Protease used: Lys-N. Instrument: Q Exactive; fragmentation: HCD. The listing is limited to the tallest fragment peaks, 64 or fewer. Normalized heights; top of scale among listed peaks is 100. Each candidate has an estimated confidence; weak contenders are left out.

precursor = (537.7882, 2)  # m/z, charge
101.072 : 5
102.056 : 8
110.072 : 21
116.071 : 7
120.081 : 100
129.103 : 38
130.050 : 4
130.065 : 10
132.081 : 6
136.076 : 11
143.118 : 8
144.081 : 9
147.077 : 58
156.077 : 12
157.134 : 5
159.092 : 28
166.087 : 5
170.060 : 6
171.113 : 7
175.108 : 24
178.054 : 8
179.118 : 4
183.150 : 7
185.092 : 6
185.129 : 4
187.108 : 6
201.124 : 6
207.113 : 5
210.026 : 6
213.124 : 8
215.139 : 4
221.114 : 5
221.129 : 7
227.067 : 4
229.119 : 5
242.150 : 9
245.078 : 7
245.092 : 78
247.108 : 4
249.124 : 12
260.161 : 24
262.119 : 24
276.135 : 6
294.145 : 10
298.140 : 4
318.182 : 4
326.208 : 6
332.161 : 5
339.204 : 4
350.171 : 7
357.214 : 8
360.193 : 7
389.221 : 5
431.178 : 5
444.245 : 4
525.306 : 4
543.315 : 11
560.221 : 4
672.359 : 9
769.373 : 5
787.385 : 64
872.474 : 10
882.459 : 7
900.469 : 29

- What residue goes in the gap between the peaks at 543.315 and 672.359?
  The gap is 129.044, which matches glutamate (E), residue mass 129.043.

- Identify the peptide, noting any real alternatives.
  KVESVEDLVG
Estimated confidence: 0.99

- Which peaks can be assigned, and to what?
    787.385 b7
  900.469 b8
  175.108 y2
  543.315 b5
  872.474 a8
  672.359 b6
  102.056 Imm-E
  357.214 b3
  882.459 b8-H2O
  769.373 b7-H2O
  431.178 internal SVED
  525.306 b5-H2O
  444.245 b4
  339.204 b3-H2O